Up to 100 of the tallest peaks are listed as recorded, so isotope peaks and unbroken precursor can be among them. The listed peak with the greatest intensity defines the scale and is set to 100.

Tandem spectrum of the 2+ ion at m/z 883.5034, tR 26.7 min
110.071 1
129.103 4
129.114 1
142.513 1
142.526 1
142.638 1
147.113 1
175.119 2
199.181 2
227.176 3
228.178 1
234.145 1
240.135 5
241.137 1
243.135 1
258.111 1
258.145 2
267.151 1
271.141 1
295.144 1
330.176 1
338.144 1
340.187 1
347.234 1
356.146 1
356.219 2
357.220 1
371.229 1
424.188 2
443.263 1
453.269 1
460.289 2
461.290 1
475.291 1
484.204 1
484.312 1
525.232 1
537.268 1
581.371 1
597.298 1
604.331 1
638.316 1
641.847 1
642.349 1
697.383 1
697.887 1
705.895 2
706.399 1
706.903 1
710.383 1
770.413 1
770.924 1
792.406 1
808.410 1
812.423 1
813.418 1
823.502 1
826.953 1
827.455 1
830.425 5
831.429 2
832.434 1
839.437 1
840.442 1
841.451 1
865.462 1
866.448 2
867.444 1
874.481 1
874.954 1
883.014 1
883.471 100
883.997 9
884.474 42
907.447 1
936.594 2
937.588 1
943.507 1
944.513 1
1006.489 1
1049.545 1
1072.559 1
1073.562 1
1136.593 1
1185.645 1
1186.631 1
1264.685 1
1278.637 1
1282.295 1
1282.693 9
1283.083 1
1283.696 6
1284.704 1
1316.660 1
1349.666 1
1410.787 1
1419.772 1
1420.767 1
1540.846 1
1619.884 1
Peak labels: 147.113 [y1+]; 234.145 [y2+]; 347.234 [y3+]; 475.291 [y4+]; 604.331 [y5+]; 830.425 [y7+]; 943.507 [y8+]; 1072.559 [y9+]; 1185.645 [y10+]; 1282.693 [y11+]; 641.847 [y11++]; 1410.787 [y12+]; 705.895 [y12++]; 770.413 [y13++]; 826.953 [y14++]; 227.176 [b2+]; 356.219 [b3+]; 484.312 [b4+]; 581.371 [b5+]; 823.502 [b7+]; 936.594 [b8+]; 1419.772 [b12+]; 710.383 [b12++]; 1619.884 [b14+]; 129.103 [y1-H2O+]; 812.423 [y7-H2O+]; 1264.685 [y11-H2O+]; 697.383 [y12-NH3++]; 199.181 [a2+]; 874.481 [parent-H2O++]; 240.135 [internal EK-H2O]; 243.135 [internal LE]; 258.111 [internal EQ]; 258.145 [internal EK]; 340.187 [internal PIE]; 356.146 [internal PEE]; 371.229 [internal LEK]; 453.269 [internal PIEI]; 484.204 [internal PEEQ]; 228.178 [b2+ 13C]; 241.137 [internal EK-H2O 13C]; 357.220 [b3+ 13C]; 642.349 [y11++ 13C]; 697.887 [y12-NH3++ 13C]; 706.399 [y12++ 13C]; 706.903 [y12++ 13C2]; 827.455 [y14++ 13C]; 831.429 [y7+ 13C]; 832.434 [y7+ 13C2]; 944.513 [y8+ 13C]; 1073.562 [y9+ 13C]; 1283.696 [y11+ 13C]; 1284.704 [y11+ 13C2]; 1420.767 [b12+ 13C]
Best match: LLEKPIEIPEEQLSK
P(correct): 0.99
Modified residues: none | Monoisotopic mass: 1764.9873 Da | Mass error: +2.8 ppm | Cleavages seen: 13 of 14 | From protein: Ferredoxin (ehbL, Q6LWT3) | Species: Methanococcus maripaludis | Measured neutral mass: 1764.992 Da | Stretches of unproven order: P9-E10

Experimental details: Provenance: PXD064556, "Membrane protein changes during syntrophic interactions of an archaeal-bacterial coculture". Organisms in this study: Nitratidesulfovibrio vulgaris str. Hildenborough and Methanococcus maripaludis S2. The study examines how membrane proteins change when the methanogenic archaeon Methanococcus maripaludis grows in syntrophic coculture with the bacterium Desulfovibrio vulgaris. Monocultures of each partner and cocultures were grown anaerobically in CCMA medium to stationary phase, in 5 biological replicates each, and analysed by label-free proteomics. Experimental condition: treatment: monoculture; material: whole cells; medium: CCMA medium, anaerobic, 37 °C; time: stationary phase. Cleavage enzyme: trypsin. Spectra were acquired by HCD fragmentation; the instrument was Orbitrap Exploris 480.